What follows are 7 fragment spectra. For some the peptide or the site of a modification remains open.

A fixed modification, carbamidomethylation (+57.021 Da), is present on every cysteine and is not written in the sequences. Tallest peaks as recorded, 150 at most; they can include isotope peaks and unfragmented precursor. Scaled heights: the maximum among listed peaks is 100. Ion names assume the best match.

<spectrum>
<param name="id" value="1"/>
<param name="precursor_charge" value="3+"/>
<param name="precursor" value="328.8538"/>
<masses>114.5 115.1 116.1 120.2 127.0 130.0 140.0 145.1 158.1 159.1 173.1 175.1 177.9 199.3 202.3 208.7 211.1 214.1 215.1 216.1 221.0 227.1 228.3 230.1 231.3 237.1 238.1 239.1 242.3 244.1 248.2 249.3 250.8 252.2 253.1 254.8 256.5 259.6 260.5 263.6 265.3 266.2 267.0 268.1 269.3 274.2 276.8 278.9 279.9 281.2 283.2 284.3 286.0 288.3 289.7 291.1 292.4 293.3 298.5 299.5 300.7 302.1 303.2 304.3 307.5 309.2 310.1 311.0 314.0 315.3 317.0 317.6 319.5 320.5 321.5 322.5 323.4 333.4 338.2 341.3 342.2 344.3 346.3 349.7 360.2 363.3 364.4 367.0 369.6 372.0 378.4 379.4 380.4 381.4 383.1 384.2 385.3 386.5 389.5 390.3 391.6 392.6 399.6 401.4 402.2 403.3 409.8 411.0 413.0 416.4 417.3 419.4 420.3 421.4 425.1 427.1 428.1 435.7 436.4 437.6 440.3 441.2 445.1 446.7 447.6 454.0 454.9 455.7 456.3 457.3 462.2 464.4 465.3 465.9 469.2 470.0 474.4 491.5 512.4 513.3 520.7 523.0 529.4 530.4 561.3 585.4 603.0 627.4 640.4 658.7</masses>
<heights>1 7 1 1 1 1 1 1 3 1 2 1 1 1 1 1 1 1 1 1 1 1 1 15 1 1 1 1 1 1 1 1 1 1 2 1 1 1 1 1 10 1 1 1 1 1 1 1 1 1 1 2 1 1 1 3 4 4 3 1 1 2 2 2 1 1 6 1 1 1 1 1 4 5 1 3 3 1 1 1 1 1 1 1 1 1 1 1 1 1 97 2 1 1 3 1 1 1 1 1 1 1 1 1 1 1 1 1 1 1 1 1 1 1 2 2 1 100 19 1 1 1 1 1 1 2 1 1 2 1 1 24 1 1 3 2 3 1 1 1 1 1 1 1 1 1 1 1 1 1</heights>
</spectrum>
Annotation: y2 +RK (303.2); y4++ +LI (265.3); y6++ +PE (378.4); y7++ +D (435.7); y8++ +G (464.4); b2 +GG (115.1); b3 +D (230.1); b5 +PE (456.3); b5 iso1 (457.3)
Leading candidate: GGDPELIRK
Chance of being right: 0.95

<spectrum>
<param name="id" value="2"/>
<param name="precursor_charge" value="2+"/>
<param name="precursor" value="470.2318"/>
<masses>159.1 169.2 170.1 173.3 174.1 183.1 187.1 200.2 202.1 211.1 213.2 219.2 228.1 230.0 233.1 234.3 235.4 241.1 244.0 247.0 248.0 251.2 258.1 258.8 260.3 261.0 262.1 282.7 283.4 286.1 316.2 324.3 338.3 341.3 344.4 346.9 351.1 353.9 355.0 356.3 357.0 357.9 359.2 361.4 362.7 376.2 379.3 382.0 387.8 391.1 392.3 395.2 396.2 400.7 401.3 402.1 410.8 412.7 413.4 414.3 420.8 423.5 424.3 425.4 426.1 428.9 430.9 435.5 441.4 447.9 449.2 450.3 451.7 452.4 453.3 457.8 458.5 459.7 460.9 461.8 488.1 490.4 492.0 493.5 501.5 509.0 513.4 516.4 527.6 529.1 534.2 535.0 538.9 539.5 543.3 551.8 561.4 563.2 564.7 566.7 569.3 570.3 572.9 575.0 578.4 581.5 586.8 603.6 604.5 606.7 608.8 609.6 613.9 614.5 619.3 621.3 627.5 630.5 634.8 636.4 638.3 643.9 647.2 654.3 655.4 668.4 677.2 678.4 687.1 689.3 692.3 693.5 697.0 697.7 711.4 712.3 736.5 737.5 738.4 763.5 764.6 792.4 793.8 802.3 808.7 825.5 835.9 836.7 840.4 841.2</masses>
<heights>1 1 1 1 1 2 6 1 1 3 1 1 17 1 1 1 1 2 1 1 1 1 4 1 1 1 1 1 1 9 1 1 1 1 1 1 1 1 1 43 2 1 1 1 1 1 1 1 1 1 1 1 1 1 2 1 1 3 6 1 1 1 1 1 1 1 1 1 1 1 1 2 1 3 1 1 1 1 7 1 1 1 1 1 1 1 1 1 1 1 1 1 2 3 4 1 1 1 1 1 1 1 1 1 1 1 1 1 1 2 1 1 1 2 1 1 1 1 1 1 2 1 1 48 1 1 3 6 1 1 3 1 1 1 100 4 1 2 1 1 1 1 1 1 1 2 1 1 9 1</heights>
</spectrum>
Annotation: y5 (654.3); y6 +W (840.4); b2 +VW (286.1); b3 +D (401.3); b5 +YQ (692.3); a2 (258.1); y5 iso1 (655.4); b5 iso1 (693.5); y6 iso1 (841.2)
Leading candidate: VWDYQTK
Chance of being right: 0.80

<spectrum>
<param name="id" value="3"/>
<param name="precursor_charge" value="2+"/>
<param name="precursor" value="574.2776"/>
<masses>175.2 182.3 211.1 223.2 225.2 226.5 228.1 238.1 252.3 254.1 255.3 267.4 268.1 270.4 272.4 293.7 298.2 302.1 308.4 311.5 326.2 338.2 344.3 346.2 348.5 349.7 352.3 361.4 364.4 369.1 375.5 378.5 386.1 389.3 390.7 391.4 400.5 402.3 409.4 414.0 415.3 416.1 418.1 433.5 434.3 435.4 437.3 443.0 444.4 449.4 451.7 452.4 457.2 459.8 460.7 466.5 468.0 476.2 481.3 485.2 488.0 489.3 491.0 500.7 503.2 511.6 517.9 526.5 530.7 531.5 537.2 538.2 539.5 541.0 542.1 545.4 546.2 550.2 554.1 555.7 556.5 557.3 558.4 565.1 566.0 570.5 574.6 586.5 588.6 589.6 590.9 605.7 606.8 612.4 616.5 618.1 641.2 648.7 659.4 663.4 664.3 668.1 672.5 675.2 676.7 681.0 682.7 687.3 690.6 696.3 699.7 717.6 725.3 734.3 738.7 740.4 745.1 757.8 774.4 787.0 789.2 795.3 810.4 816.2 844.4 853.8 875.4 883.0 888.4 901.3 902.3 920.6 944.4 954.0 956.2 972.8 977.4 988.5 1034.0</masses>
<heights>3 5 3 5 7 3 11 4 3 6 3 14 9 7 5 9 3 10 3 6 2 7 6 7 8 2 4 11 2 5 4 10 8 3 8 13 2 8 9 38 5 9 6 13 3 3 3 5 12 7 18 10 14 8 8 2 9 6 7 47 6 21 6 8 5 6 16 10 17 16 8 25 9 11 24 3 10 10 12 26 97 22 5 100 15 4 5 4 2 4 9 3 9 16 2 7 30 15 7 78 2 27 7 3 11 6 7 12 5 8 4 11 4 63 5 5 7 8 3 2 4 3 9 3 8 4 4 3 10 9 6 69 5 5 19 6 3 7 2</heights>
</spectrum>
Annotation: y1 +R (175.2); y5 (489.3); y7 +SS (663.4); y8 +A (734.3); y9 +W (920.6); y10++ +N (517.9); b2 +LN (228.1); b3 +W (414.0); b4 +A (485.2); b6 +SS (659.4); b9 +GAG (844.4); b2-NH3 (211.1); b6-H2O (641.2); a3 (386.1); a4 (457.2); prec-H2O++ (565.1); y7 iso1 (664.3)
Leading candidate: LNWASSGAGER
Chance of being right: 0.80

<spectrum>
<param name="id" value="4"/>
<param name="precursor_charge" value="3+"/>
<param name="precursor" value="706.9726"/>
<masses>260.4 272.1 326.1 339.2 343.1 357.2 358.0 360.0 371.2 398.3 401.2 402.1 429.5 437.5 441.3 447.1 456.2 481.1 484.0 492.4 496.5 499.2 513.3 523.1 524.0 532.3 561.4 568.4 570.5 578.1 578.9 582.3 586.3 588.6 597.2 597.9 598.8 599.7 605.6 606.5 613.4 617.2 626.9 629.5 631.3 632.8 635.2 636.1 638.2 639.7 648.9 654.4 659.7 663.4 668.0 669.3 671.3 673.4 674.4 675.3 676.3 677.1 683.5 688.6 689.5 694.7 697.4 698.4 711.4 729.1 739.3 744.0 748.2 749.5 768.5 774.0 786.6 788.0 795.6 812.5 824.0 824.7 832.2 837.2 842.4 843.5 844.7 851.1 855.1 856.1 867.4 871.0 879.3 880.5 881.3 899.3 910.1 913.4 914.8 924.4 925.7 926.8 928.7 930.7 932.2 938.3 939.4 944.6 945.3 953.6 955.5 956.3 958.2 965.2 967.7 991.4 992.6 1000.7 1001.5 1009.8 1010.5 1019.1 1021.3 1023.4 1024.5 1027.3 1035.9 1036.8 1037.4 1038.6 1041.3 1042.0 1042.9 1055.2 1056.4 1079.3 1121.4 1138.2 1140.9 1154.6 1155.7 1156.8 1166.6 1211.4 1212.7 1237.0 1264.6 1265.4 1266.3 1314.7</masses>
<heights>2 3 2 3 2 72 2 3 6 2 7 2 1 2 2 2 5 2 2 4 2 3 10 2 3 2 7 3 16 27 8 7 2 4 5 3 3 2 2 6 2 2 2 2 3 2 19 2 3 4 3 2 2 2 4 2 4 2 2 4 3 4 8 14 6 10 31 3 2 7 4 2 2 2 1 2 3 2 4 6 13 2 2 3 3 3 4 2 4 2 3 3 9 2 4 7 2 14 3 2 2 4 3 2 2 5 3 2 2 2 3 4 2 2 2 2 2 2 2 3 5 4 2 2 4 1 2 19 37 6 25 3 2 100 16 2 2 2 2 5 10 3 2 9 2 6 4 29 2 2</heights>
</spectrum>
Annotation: nothing assigned
Leading candidate: no confident match

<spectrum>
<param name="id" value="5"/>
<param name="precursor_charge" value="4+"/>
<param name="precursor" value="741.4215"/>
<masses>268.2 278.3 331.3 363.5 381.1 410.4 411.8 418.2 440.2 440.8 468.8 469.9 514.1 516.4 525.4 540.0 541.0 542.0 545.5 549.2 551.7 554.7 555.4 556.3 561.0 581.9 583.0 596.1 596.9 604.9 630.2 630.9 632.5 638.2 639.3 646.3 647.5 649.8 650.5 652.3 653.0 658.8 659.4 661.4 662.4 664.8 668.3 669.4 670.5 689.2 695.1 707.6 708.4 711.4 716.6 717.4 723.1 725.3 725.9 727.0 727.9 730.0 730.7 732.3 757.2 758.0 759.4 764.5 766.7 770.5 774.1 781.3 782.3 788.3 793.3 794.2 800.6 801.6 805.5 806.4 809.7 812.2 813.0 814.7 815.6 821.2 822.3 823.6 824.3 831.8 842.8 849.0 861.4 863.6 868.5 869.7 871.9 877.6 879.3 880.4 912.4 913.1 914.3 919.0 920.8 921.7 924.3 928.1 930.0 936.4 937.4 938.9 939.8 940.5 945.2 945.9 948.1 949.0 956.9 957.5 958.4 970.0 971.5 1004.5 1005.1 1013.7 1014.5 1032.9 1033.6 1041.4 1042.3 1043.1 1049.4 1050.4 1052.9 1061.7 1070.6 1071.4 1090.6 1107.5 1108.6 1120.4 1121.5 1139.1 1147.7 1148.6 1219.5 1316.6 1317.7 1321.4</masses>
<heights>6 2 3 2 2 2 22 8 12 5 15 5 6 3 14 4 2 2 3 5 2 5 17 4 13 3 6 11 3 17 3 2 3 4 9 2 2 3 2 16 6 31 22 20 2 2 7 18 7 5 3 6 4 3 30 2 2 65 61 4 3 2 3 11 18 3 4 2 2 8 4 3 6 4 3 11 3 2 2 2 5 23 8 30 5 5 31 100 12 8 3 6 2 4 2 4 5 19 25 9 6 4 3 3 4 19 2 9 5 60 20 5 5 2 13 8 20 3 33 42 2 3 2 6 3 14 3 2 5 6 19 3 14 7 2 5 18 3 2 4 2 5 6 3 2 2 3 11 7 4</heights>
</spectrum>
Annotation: y7 (823.6); y8 +L (936.4); y8++ (468.8); y9 +L (1049.4); y9++ (525.4); y10++ +A (561.0); y16++ (879.3); b11++ (652.3); b17++ (957.5); b19++ +LL (1070.6); y8 iso1 (937.4); y9 iso1 (1050.4)
Leading candidate: EIIKYKGFQVPPAELEALLITHPDIK
Chance of being right: 0.90

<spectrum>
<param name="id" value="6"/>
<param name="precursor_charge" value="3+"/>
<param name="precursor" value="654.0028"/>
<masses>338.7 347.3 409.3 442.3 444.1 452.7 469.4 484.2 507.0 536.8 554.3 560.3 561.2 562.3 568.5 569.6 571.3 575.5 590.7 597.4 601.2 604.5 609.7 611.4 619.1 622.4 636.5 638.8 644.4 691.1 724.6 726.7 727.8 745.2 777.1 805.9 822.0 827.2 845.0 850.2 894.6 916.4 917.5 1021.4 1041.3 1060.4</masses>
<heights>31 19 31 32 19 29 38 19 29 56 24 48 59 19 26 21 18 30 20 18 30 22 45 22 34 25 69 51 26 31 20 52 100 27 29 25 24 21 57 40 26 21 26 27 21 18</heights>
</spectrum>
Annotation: nothing assigned
Leading candidate: no reliable match

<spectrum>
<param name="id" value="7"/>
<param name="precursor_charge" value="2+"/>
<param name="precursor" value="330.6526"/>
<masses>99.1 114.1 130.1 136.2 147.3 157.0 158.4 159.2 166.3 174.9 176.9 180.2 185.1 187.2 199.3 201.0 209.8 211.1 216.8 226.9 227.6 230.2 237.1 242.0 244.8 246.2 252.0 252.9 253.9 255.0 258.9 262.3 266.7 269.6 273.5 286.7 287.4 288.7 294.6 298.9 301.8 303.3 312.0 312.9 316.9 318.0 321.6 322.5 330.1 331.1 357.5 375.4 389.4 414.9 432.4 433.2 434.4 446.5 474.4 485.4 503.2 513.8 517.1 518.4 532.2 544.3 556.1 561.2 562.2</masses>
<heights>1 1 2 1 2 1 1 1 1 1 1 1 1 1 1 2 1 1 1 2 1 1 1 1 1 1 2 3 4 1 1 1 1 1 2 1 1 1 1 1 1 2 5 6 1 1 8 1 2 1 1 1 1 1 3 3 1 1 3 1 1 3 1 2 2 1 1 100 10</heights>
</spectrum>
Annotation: nothing assigned
Leading candidate: unknown

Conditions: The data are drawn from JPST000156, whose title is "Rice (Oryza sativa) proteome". Sample source (organism): Oryza sativa. The peptides come from proteins digested with trypsin. The experiment used LTQ Orbitrap as its mass spectrometer. Expect fragment mass errors of up to 0.5 m/z.